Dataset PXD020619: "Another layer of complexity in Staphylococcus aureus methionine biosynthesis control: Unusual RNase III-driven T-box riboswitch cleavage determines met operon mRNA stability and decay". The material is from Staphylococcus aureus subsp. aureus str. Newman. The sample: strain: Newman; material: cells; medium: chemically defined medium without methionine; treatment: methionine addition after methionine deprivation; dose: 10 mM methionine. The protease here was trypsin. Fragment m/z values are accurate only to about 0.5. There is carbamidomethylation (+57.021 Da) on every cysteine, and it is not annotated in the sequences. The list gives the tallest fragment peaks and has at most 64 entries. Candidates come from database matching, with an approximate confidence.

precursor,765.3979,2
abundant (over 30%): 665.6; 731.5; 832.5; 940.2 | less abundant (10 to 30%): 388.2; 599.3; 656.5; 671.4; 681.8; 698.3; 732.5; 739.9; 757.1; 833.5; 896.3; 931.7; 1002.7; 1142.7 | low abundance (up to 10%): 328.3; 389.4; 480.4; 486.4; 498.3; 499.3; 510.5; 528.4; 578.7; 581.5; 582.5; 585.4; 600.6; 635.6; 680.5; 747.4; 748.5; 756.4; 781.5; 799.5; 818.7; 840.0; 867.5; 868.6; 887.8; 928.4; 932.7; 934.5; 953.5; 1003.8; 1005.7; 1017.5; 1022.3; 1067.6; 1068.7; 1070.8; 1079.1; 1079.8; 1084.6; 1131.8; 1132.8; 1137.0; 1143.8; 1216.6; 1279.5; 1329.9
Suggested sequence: ISPTEAVTPM(+15.99)VPSGK
Assignment confidence: almost certain
Modified residues: oxidation on M10 | Calculated monoisotopic mass: 1528.7807 Da | Mass error: +0.4 ppm | Matched intensity: 62% | Bonds covered: 7 of 14 | Species: Staphylococcus aureus
Explained peaks: 388.2 -> y4, 389.4 -> y4+i, 510.5 -> b5-H2O, 528.4 -> b5, 581.5 -> b6-H2O, 599.3 -> b6, 656.5 -> y13-H2O^2, 665.6 -> y13^2, 680.5 -> b7-H2O, 698.3 -> b7, 731.5 -> y7, 732.5 -> y7+i, 756.4 -> p-H2O^2, 781.5 -> b8-H2O, 799.5 -> b8, 832.5 -> y8, 833.5 -> y8+i, 931.7 -> y9, 932.7 -> y9+i, 1002.7 -> y10, 1003.8 -> y10+i, 1131.8 -> y11, 1132.8 -> y11+i, 1142.7 -> b11, 1143.8 -> b11+i